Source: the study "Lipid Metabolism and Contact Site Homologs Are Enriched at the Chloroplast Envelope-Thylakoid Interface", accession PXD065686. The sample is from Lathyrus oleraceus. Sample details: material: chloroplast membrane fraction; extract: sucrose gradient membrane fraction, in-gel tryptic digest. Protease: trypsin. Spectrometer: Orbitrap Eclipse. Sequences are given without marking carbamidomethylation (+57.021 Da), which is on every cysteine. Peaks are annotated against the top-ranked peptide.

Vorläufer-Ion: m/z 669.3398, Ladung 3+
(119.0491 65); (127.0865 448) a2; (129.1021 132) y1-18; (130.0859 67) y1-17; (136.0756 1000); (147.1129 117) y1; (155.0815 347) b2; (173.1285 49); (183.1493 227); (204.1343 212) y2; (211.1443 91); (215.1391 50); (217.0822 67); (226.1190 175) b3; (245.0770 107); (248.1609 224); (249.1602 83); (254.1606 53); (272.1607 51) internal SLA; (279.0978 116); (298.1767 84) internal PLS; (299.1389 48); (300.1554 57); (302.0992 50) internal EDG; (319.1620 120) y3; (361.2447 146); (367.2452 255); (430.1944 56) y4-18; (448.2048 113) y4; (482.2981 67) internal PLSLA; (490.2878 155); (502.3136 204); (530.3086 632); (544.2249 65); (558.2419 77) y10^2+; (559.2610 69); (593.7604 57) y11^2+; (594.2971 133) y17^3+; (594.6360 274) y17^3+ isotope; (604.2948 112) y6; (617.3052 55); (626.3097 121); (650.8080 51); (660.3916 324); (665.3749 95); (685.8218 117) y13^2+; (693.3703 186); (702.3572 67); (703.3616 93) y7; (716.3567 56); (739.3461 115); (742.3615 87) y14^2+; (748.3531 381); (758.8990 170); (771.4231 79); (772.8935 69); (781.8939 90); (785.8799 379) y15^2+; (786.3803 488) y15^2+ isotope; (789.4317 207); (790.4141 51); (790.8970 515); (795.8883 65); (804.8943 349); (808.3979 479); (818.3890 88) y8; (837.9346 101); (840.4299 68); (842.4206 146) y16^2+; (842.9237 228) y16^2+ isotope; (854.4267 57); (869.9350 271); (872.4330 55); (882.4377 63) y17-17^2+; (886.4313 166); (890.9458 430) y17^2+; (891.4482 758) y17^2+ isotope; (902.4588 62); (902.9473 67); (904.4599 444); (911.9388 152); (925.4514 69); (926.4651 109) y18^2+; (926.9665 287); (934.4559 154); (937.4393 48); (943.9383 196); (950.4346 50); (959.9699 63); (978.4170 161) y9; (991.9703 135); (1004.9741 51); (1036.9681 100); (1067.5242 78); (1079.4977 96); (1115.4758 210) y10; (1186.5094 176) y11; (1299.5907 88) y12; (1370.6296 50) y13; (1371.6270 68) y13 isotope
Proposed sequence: GPAPLSLALAHCDVGVEDGK
P(correct): 99%
PTMs: only the fixed ones; Elemental formula: C86H140N24O29S; Backbone bonds with an ion: 17 of 19; Order taken from the database: G1-P2, G15-V16